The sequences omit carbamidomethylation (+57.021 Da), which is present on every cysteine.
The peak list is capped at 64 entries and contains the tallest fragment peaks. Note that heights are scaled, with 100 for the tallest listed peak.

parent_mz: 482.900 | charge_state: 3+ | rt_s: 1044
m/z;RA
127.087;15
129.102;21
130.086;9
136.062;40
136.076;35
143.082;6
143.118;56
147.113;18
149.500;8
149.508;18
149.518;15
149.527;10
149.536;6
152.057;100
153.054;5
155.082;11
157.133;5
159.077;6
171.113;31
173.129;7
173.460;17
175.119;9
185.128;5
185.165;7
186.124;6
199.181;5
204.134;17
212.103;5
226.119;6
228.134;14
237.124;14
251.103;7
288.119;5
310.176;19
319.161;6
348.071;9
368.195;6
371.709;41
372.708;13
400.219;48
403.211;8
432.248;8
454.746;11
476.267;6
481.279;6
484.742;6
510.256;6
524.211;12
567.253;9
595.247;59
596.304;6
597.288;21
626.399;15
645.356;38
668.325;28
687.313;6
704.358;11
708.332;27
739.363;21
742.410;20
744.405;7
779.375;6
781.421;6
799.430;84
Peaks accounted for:
- y1 +K, 147.113
- y2 +Y, 310.176
- y4 +AE, 510.256
- y5 +S, 597.288
- y6 +A, 668.325
- y7 +A, 739.363
- b5, 524.211
- b6 +A, 595.247
- b7 +L, 708.332
- b8 +A, 779.375
- y1-H2O, 129.102
- y1-NH3, 130.086
- a6, 567.253
- int. SAE, 288.119
- imm(Y), 136.076
Candidate sequences:
#1 HEEAGALAASAEYK | confident, 99%
Molecular formula: C62H95N17O23
Monoisotopic mass: 1445.6787 Da
Measured neutral mass: 1445.678 Da
Order taken from the database: H1-G5, A11-E12

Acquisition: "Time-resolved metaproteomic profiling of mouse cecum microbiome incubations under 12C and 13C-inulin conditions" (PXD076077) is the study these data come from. Digestion of the proteins employed trypsin. Which instrument and fragmentation? Orbitrap Fusion and HCD.